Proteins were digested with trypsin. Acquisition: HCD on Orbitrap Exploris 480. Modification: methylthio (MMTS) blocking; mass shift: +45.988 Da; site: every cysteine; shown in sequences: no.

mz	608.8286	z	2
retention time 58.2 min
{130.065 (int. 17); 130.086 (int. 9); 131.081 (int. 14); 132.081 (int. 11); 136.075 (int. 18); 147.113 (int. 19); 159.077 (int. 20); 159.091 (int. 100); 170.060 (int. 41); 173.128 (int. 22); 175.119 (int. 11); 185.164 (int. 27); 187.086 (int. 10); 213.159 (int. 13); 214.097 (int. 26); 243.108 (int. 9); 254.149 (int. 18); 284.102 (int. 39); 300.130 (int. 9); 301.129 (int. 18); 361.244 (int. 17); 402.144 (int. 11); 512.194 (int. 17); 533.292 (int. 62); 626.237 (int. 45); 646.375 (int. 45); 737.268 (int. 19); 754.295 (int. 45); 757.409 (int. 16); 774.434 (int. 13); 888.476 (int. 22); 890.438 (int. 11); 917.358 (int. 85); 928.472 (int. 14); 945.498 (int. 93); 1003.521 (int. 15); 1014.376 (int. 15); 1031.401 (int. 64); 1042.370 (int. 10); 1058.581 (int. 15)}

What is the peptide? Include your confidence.
ASLGNQIGDTIK
Conf.: 99%

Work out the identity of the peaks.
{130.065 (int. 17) [?]; 130.086 (int. 9) [y1-NH3+]; 131.081 (int. 14) [a2+]; 132.081 (int. 11) [?]; 136.075 (int. 18) [?]; 147.113 (int. 19) [y1+]; 159.077 (int. 20) [b2+]; 159.091 (int. 100) [?]; 170.060 (int. 41) [?]; 173.128 (int. 22) [?]; 175.119 (int. 11) [?]; 185.164 (int. 27) [?]; 187.086 (int. 10) [?]; 213.159 (int. 13) [?]; 214.097 (int. 26) [?]; 243.108 (int. 9) [?]; 254.149 (int. 18) [b3-H2O+]; 284.102 (int. 39) [?]; 300.130 (int. 9) [internal GNQ]; 301.129 (int. 18) [?]; 361.244 (int. 17) [y3+]; 402.144 (int. 11) [?]; 512.194 (int. 17) [?]; 533.292 (int. 62) [y5+]; 626.237 (int. 45) [?]; 646.375 (int. 45) [y6+]; 737.268 (int. 19) [?]; 754.295 (int. 45) [?]; 757.409 (int. 16) [y7-NH3+]; 774.434 (int. 13) [y7+]; 888.476 (int. 22) [y8+]; 890.438 (int. 11) [?]; 917.358 (int. 85) [?]; 928.472 (int. 14) [y9-NH3+]; 945.498 (int. 93) [y9+]; 1003.521 (int. 15) [?]; 1014.376 (int. 15) [?]; 1031.401 (int. 64) [?]; 1042.370 (int. 10) [?]; 1058.581 (int. 15) [y10+]}

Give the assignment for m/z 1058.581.
m/z 1058.581 is due to y10+, that is, the last 10 residues (LGNQIGDTIK), charge 1+.

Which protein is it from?
STAS domain-containing protein (AXG93_3791s1000, A0A176WQT0), residues 51 to 62.

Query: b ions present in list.
b2.

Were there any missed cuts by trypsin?
Missed sites: 0.